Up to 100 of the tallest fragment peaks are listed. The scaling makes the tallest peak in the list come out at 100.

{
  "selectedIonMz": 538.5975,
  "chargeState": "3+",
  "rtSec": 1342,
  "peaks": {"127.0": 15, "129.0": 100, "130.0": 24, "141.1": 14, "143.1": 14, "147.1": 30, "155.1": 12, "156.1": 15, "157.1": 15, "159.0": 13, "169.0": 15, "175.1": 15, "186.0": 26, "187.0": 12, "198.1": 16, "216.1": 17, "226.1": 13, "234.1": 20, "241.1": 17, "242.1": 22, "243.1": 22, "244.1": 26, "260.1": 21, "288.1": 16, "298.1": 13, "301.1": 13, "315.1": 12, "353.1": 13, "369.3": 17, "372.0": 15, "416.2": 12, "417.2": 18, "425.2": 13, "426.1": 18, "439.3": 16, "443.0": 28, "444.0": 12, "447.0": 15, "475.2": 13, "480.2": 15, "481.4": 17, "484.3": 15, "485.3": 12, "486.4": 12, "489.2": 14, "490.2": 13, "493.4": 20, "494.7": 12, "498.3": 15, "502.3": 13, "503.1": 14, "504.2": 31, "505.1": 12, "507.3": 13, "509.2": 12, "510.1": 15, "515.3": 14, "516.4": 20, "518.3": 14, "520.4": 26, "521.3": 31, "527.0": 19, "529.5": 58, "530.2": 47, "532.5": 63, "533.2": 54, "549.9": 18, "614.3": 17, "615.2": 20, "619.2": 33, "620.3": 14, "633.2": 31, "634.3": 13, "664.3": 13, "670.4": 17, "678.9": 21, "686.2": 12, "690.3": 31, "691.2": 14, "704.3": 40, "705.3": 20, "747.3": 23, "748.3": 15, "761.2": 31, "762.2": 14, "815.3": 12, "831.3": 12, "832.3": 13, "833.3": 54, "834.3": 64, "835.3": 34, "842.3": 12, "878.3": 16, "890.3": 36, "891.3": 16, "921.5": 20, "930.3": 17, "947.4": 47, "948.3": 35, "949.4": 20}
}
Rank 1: QEEELTHKSDELR (99%)
Modifications: none
Formula: C66H108N20O27
Calculated mass: 1612.7693 Da
Mass error: +0.9 ppm
Explained intensity: 11%
Protein: Uncharacterized protein (A0A913XA20)
Protein's organism: Exaiptasia diaphana
Observed mass: 1612.771 Da
Order not fixed by the main ion series: Q1-E2, T6-H7, S9-D10
Assignments: 175.1 y1 | 288.1 y2 | 417.2 y3 | 443.0 y7++ or b11+++ | 493.4 y8++ | 498.3 b8++ or b4-H2O | 549.9 y9++ | 614.3 y10++ | 619.2 y5 | 620.3 y5 iso1 | 678.9 y11++ | 747.3 y6

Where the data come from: Species sampled: Exaiptasia diaphana. The study asks how the identity of the dinoflagellate symbiont (native Breviolum minutum versus non-native Symbiodinium microadriaticum or Durusdinium trenchii) shapes the host proteome and metabolome response of the anemone Aiptasia to heat stress. Inoculated anemones were kept at control temperature or ramped to 32 °C, with 5 replicate jars per symbiont and temperature, and the host fraction was analysed. Host fraction separated from symbionts by centrifugation, freeze-dried; proteins from metabolite-extraction pellet by filter-aided prep (SDC, reduction, alkylation, trypsin), C18 desalting; nanoLC C18 gradient, Orbitrap Fusion Lumos DDA top-20 HCD, ion-trap MS2. Sample details: material: host tissue fraction (symbionts removed). Peptides were generated by digestion with trypsin. Which instrument and fragmentation? Orbitrap Fusion Lumos and HCD. MS2 resolution: low (0.5 m/z tolerance).